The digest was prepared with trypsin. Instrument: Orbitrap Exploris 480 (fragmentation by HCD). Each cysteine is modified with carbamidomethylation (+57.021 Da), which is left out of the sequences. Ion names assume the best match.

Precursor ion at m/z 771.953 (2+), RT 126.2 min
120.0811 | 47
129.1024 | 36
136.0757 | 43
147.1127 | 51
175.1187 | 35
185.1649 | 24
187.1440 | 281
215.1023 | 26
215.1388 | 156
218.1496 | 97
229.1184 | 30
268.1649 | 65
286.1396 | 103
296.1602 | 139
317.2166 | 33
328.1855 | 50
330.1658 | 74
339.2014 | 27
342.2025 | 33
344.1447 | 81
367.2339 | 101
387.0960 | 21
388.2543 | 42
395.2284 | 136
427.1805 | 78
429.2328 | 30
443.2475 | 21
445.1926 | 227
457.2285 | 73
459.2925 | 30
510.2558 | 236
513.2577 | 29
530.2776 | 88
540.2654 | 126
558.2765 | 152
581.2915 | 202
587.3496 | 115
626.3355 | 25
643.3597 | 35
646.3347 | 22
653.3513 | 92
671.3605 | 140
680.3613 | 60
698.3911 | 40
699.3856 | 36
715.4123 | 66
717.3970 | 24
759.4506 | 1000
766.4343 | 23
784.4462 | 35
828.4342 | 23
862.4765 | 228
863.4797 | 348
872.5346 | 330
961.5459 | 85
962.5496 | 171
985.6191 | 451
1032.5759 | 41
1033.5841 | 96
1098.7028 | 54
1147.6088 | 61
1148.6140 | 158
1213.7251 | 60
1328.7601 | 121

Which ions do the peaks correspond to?
m/z 120.08: imm(F)
m/z 175.12: y1
m/z 187.14: a2
m/z 215.14: b2
m/z 229.12: internal LD
m/z 330.17: b3
m/z 342.20: internal DIL
m/z 344.14: internal LDD
m/z 427.18: b4-H2O
m/z 445.19: b4
m/z 457.23: internal LDDI
m/z 530.28: a5
m/z 540.27: b5-H2O
m/z 558.28: b5
m/z 653.35: b6-H2O
m/z 671.36: b6
m/z 759.45: y7
m/z 766.43: b7-H2O
m/z 784.45: b7
m/z 863.48: b8-H2O
m/z 872.53: y8
m/z 985.62: y9
m/z 1098.70: y10
m/z 1213.73: y11
m/z 1328.76: y12

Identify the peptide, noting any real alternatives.
TLDDILIPAFAVVR (high)

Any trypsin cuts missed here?
No.

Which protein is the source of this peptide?
Protein translocase subunit SecA (secA, Q1MB97, Rhizobium johnstonii), residues 61 to 74 (not unique: other genes encoding it, 1).

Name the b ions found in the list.
b2, b3, b4, b5, b6 and b7.

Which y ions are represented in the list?
y1, y7, y8, y9, y10, y11 and y12.